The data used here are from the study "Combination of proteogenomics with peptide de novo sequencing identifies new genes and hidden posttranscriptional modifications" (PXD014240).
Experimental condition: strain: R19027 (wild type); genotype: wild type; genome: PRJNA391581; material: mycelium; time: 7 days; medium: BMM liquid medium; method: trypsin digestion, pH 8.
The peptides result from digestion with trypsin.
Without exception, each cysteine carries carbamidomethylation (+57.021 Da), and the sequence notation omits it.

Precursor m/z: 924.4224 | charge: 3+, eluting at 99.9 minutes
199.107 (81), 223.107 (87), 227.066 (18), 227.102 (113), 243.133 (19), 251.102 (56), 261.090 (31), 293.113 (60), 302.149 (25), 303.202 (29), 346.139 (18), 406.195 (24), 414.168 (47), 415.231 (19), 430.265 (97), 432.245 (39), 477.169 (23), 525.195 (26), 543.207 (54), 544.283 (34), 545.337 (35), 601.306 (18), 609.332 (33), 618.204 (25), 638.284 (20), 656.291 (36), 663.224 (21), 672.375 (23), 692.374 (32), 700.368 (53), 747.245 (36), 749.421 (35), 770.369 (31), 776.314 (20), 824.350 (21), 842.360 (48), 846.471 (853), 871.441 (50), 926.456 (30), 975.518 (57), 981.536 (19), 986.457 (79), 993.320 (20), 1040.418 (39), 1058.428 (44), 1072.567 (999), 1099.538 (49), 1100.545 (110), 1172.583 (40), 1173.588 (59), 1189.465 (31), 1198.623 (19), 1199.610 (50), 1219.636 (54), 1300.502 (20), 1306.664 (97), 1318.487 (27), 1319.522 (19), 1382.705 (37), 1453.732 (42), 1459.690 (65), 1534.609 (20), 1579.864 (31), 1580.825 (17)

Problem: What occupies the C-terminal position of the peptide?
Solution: K (lysine).

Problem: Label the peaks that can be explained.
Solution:
- y3 +GVK, 303.202
- y4 +E, 432.245
- y7 +GFL, 749.421
- y8 +P, 846.471
- y9 +E, 975.518
- y10 +P, 1072.567
- y11 +F, 1219.636
- y12 +S, 1306.664
- y13 +F, 1453.732
- b2 +SY, 251.102
- b3 +Y, 414.168
- b4 +E, 543.207
- b5 +L, 656.291
- b7 +GE, 842.360
- b9 +SE, 1058.428
- b10 +M, 1189.465
- y8-NH3²⁺, 415.231
- b4-H2O, 525.195
- b5-H2O, 638.284
- b7-H2O, 824.350
- b9-H2O, 1040.418
- b11-H2O, 1300.502
- b13-H2O, 1534.609
- a2, 223.107
- int(PE-CO), 199.107
- int(PE), 227.102
- int(EL), 243.133
- int(EM), 261.090
- int(YE), 293.113
- int(PGF), 302.149
- int(YEL), 406.195

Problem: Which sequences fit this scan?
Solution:
* SYYELGESEMEFSFPEPGFLEGVK: firm

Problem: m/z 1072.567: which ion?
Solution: Assignment for m/z 1072.567: y10, i.e. the last 10 residues (PEPGFLEGVK), charge 1+.

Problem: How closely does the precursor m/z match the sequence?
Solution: The m/z should be 924.4193 in theory, so the error is +3.4 ppm.

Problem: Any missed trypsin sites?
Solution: No missed cleavages.